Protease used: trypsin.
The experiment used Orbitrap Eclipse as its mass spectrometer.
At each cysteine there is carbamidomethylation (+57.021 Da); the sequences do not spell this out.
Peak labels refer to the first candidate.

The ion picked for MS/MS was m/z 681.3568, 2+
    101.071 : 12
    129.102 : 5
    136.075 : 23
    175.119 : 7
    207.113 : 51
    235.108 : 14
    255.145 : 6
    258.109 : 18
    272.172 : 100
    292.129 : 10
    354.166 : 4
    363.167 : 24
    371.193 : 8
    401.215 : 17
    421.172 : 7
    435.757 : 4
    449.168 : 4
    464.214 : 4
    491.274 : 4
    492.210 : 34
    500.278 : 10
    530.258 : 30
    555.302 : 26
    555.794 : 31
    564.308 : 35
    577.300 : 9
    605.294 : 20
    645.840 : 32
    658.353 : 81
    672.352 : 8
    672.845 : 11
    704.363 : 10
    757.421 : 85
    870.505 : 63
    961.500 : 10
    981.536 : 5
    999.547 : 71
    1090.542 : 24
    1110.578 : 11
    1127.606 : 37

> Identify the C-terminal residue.
Residue: arginine (R).

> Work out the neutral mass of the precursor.
Evaluating 2 × (m/z − 1.00728) gives 1360.699 Da.

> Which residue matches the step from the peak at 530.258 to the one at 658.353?
Gap 128.095: lysine (K), residue mass 128.095.

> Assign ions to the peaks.
175.119 is y1 | 272.172 is y2 | 401.215 is y3 | 530.258 is y4 | 658.353 is y5 | 757.421 is y6 | 870.505 is y7 | 435.757 is y7^2 | 999.547 is y8 | 500.278 is y8^2 | 1127.606 is y9 | 564.308 is y9^2 | 645.840 is y10^2 | 235.108 is b2 | 363.167 is b3 | 492.210 is b4 | 605.294 is b5 | 704.363 is b6 | 961.500 is b8 | 1090.542 is b9 | 255.145 is y2-NH3 | 981.536 is y8-H2O | 491.274 is y8-H2O^2 | 1110.578 is y9-NH3 | 555.302 is y9-H2O^2 | 555.794 is y9-NH3^2 | 207.113 is a2 | 464.214 is a4 | 577.300 is a5 | 672.352 is prec-H2O^2 | 672.845 is prec-NH3^2 | 258.109 is QE internal | 292.129 is YQ internal | 371.193 is QEL internal | 421.172 is YQE internal | 101.071 is imm. Q | 136.075 is imm. Y

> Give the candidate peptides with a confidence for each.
{"AYQELVKEEPR": "high"}

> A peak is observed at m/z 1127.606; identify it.
The peak at m/z 1127.606 comes from y9, that is, the last 9 residues (QELVKEEPR), charge 1+.

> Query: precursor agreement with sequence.
The error is +0.3 ppm relative to the theoretical m/z of 681.3566.

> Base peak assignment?
m/z 272.172 is identified as y2, representing the last 2 residues (PR), charge 1+.

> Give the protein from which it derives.
Chloroplast lumen common family protein (KIW84_031785, A0A9D5B0S9, Pisum sativum), residues 282 to 292.